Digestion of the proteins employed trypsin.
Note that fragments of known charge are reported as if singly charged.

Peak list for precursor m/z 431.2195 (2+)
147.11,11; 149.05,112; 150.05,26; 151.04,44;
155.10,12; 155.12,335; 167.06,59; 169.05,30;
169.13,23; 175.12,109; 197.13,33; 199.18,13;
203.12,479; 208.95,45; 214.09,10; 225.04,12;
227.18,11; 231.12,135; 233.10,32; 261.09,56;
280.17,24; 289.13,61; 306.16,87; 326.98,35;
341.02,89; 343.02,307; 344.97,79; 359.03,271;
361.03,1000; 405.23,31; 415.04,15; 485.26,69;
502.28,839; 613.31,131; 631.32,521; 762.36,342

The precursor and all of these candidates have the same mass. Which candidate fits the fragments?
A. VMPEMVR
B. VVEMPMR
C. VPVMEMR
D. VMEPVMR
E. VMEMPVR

Pick D, VMEPVMR. Matching b and y ions: 5 for A, 3 for B, 4 for C, 7 for D and 5 for E.

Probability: 0.99
Interpreted peaks: y1 = 175.12, y2 = 306.16, y3 = 405.23, y4 = 502.28, y5 = 631.32, y6 = 762.36, b2 = 231.12, y2-17 = 289.13, y4-17 = 485.26, y5-18 = 613.31, a2 = 203.12, int PV-28 = 169.13, int PV = 197.13, int ME-28 = 233.10, int ME = 261.09